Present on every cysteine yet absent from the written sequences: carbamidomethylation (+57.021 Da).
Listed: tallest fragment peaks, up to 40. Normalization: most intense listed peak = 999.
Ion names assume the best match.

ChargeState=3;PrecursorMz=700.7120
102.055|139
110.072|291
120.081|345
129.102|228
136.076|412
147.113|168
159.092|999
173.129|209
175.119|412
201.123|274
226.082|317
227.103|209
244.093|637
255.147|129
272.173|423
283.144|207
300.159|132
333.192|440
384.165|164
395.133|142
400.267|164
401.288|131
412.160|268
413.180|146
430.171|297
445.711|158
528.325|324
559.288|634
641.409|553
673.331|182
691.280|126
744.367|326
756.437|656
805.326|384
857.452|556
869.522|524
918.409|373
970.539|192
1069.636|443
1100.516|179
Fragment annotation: y1 at 175.119, y2 at 272.173, y3 at 400.267, y4 at 528.325, y5 at 641.409, y6 at 756.437, y7 at 869.522, y9 at 1069.636, b5 at 691.280, b6 at 805.326, b7 at 918.409, y2-NH3 at 255.147, b9-H2O at 1100.516, a2 at 283.144, internal IS-CO at 173.129, internal IS at 201.123, internal EN-H2O at 226.082, internal EN at 244.093, immonium E at 102.055, immonium H at 110.072, immonium F at 120.081, immonium Y at 136.076
Top hit: YFNHENIISILDIQKPR, 99%
Modified residues: none
Monoisotopic mass: 2099.1164 Da
Precursor mass error: -1.0 ppm
Bonds covered: 11 of 16
Source protein: Mitogen-activated protein kinase (mak-2, V5IKE7)
Position in protein: 72-88
Protein's organism: Neurospora crassa

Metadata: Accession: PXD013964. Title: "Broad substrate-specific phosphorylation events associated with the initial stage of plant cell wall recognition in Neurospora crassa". This one is from Neurospora crassa. Experimental condition: strain: FGSC 2489; genotype: wild type; medium: Vogel's salts, pre-grown on 2% sucrose; treatment: glucomannodextrins; dose: 2 mM; time: 2 minute. Enzyme used for proteolysis: trypsin. Instrument used: Q Exactive.